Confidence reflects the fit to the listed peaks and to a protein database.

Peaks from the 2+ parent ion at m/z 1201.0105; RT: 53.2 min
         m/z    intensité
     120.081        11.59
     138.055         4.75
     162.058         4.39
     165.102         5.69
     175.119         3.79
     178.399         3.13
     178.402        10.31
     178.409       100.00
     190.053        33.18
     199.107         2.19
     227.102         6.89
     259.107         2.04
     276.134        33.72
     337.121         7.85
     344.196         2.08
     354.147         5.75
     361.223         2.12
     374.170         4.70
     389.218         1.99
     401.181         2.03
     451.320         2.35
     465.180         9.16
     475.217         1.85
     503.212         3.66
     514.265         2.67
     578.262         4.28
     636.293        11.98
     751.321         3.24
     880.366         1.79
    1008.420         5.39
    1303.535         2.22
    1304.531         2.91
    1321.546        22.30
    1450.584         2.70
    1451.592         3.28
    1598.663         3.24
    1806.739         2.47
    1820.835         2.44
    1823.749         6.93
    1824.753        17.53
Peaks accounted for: 120.081 -> imm(F); 162.058 -> a1; 175.119 -> y1; 190.053 -> b1; 337.121 -> b2; 374.170 -> internal PEF; 389.218 -> internal FQI; 401.181 -> b3-CH4SO; 465.180 -> b3; 503.212 -> internal PEFE; 514.265 -> b4-CH4SO; 578.262 -> b4; 636.293 -> y6; 751.321 -> y7; 880.366 -> y8; 1008.420 -> y9; 1303.535 -> y12-H2O; 1304.531 -> y12-NH3; 1321.546 -> y12; 1450.584 -> y13; 1451.592 -> y13 M+1; 1806.739 -> y16-NH3; 1823.749 -> y16
Best match: (+42.01)-M(+15.99)FQIPEFEPSEQEDSSSAER
Certainty: 0.99
Mods: acetylation on the N-terminus and oxidation on M1
Intensity explained: 43%
Backbone bonds with an ion: 11 of 19
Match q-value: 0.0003
Source protein: Bcl2-associated agonist of cell death (BAD, Q92934)
Protein positions: 1-20
Taxon: Homo sapiens
Neutral mass: 2400.006 Da

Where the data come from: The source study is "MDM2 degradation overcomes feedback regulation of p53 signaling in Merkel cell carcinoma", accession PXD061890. The sample was obtained from Homo sapiens. Cleavage enzyme: trypsin. Instrument used: Orbitrap Fusion Lumos. Fragmentation used: HCD.